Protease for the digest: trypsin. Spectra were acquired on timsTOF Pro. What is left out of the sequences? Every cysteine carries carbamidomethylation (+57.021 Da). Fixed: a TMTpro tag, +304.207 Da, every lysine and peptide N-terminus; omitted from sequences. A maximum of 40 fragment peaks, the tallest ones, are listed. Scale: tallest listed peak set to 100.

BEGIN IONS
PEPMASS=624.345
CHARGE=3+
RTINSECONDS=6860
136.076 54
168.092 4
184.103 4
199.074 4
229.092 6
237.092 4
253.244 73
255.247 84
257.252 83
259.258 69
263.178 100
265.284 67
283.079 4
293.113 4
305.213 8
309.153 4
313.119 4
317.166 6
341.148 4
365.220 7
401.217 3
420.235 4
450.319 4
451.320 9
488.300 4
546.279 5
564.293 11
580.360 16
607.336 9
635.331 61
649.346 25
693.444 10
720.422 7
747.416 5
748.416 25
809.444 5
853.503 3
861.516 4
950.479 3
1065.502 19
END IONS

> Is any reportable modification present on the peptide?
No.

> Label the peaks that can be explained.
- 451.32: y1
- 580.36: y2
- 693.44: y3
- 420.24: b1
- 564.29: b3
- 635.33: b4
- 748.42: b5
- 950.48: b7
- 1065.50: b8
- 546.28: b3-H2O
- 607.34: a4
- 720.42: a5
- 305.21: whole tag

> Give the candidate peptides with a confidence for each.
DGSAISDDLLEK - almost certain

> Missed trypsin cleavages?
None present.

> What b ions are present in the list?
b1, b3, b4, b5, b7 and b8.

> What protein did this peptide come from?
Neurolysin, mitochondrial (Nln, G3H4M6), residues 551 to 562 (other genes whose proteins hold it: 1).

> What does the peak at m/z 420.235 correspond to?
Identity of m/z 420.235: b1 - the first residue (D), charge 1+.